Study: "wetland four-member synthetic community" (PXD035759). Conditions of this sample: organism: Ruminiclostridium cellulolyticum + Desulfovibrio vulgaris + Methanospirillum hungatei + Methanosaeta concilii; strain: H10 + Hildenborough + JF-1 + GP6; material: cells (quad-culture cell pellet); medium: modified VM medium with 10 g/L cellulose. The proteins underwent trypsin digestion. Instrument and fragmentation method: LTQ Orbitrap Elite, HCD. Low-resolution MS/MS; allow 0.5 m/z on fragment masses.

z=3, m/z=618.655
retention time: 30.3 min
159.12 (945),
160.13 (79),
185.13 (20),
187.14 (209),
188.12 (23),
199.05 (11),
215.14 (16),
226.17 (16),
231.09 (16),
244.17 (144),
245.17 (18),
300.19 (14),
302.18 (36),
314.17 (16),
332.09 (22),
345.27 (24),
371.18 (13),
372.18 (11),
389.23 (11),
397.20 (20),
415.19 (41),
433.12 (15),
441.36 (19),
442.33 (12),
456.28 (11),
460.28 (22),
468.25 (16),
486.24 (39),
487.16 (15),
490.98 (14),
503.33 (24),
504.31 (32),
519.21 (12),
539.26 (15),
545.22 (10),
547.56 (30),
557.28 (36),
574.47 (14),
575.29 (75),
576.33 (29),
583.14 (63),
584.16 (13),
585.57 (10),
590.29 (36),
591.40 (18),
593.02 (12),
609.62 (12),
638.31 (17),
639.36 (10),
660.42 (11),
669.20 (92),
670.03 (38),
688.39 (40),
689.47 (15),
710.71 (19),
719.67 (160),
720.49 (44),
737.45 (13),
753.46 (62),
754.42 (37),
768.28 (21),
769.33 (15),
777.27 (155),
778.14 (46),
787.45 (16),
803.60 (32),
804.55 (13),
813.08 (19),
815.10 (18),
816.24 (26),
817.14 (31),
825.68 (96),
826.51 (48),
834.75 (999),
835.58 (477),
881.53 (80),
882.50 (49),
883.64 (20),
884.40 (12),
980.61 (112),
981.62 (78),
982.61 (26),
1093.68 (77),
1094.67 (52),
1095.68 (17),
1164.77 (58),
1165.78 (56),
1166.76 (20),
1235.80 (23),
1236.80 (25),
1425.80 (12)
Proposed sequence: SVDDTTAAIVKYSGTTPK
Estimated confidence: 99%
Not ruled out: none
Mods: none; Source protein: cellulase (Ccel_0286, B8I593); Residues: 182-199; Species: Ruminiclostridium cellulolyticum; Stretches of unproven order: S1-V2, G14-T15, P17-K18
Peak assignments: 244.17 y2, 345.27 y3, 503.33 y5, 590.29 y6, 753.46 y7, 881.53 y8, 980.61 y9, 1093.68 y10, 547.56 y10 2+, 1164.77 y11, 583.14 y11 2+, 1235.80 y12, 669.20 y13 2+, 719.67 y14 2+, 777.27 y15 2+, 834.75 y16 2+, 187.14 b2, 302.18 b3, 486.24 y5-NH3, 825.68 y16-H2O 2+, 159.12 a2, 487.16 y5-NH3 M+1, 591.40 y6 M+1, 754.42 y7 M+1, 882.50 y8 M+1, 981.62 y9 M+1, 1094.67 y10 M+1